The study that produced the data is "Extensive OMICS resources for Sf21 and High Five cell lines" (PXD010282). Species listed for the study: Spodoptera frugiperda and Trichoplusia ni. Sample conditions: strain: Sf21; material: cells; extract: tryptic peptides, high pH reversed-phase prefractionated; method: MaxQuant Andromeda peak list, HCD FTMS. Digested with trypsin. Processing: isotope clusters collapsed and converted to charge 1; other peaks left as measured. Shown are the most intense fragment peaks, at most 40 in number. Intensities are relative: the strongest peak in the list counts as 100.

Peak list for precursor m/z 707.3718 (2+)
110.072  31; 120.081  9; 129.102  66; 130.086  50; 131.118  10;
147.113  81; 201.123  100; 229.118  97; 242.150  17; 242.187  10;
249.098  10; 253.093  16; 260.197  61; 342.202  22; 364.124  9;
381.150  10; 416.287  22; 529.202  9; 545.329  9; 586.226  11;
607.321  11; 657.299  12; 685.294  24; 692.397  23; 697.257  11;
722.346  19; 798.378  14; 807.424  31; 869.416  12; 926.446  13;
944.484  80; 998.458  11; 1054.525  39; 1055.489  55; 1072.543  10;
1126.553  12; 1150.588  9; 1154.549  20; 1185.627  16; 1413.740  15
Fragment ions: 147.113 y(1) +K | 260.197 y(2) +L | 416.287 y(4) +GV | 545.329 y(5) +E | 692.397 y(6) +F | 807.424 y(7) +D | 944.484 y(8) +H | 1072.543 y(9) +Q | 1185.627 y(10) +L | 229.118 b(2) +DL | 342.202 b(3) +L | 607.321 b(5) +QH | 722.346 b(6) +D | 869.416 b(7) +F | 998.458 b(8) +E | 1055.489 b(9) +G | 1154.549 b(10) +V | 129.102 y(1)-H2O | 130.086 y(1)-NH3 | 242.187 y(2)-H2O | 1054.525 y(9)-H2O | 201.123 a(2) | 1126.553 a(10) | 1413.740 precursor | 242.150 internal LQ | 253.093 internal HD | 381.150 internal QHD | 529.202 internal HDFE | 110.072 imm. H | 120.081 imm. F
Best candidate: DLLQHDFEGVLK - near certain
PTMs: none | Intensity explained: 89% | Backbone bonds with an ion: 10 of 11 | Order not fixed by the main ion series: D1-L2